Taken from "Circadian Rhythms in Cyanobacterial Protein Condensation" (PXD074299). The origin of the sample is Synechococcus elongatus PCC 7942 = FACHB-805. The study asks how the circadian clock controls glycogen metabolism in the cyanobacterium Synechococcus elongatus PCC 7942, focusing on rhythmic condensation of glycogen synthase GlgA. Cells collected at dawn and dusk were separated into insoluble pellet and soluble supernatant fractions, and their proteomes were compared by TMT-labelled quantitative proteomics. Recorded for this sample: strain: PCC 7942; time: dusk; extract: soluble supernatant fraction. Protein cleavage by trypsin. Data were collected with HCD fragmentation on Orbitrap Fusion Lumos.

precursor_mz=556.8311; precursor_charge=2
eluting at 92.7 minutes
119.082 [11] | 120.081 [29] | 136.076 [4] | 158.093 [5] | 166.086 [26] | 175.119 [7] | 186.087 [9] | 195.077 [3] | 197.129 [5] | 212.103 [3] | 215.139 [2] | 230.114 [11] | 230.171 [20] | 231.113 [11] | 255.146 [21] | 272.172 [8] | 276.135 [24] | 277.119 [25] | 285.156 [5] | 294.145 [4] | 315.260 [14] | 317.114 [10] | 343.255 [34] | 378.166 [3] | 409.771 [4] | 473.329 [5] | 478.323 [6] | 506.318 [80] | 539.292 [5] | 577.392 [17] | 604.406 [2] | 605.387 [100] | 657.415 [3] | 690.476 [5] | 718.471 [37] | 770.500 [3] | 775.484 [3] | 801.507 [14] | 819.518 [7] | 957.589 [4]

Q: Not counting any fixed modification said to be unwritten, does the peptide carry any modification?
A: Yes. Present: a TMT 6/10/11-plex tag on the N-terminus.

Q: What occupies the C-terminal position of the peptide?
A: That is phenylalanine (F).

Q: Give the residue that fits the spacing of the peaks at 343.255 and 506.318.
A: Observed 163.063, residue mass 163.063, matched to tyrosine (Y).

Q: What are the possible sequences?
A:
* (tmt)-IYVLTQF: 0.99

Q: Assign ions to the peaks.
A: 166.086 y1, 294.145 y2, 343.255 b1, 506.318 b2, 605.387 b3, 718.471 b4, 819.518 b5, 276.135 y2-H2O, 277.119 y2-NH3, 378.166 y3-NH3, 801.507 b5-H2O, 315.260 a1, 478.323 a2, 577.392 a3, 690.476 a4, 197.129 internal-LT-H2O, 212.103 internal-TQ-H2O, 215.139 internal-LT, 230.114 internal-TQ, 120.081 imm(F), 136.076 imm(Y), 230.171 tag ion

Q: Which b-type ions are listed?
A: b1, b2, b3, b4 and b5.

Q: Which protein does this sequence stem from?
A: Glucose-1-phosphate adenylyltransferase (glgC, Q31QN4), residues 53 to 59.